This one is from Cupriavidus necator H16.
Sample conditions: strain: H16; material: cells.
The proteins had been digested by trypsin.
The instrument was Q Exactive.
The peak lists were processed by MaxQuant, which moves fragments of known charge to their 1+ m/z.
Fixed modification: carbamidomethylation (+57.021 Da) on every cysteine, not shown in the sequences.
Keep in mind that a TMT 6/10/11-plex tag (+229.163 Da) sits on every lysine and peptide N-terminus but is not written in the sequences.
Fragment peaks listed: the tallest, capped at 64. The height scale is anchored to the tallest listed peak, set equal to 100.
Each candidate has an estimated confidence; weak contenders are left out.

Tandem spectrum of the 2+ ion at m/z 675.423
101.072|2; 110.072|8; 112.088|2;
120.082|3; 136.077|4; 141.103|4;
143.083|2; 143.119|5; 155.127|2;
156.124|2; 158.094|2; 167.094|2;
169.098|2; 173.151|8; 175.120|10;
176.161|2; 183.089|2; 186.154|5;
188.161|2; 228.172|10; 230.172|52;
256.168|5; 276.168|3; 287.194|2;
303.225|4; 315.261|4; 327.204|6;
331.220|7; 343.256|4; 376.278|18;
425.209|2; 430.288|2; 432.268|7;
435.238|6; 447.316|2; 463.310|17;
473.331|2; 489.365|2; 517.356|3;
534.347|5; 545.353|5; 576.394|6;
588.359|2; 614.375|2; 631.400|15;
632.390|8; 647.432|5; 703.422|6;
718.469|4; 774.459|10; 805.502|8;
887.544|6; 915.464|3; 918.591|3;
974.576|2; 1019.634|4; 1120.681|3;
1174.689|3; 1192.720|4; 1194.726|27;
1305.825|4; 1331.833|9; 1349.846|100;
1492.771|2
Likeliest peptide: TITVGSVSK (90%)
Formula: C54[13C]8H110N12[15N]2O18 | Calculated monoisotopic mass: 1348.8332 Da | Explained intensity: 53% | Species: Cupriavidus necator | Measured neutral mass: 1348.831 Da | Order not shown by the fragments: I2-T3, V4-V7
Annotated peaks:
- prec, 1349.846
- whole tag, 230.172
- y1, 376.278
- y2, 463.310
- y4-H2O, 631.400
- y4-NH3, 632.390
- y6, 805.502
- b1, 331.220
- b7, 887.544
- b3, 545.353
- y8, 1019.634
- a1, 303.225
- a3, 517.356
- b8, 974.576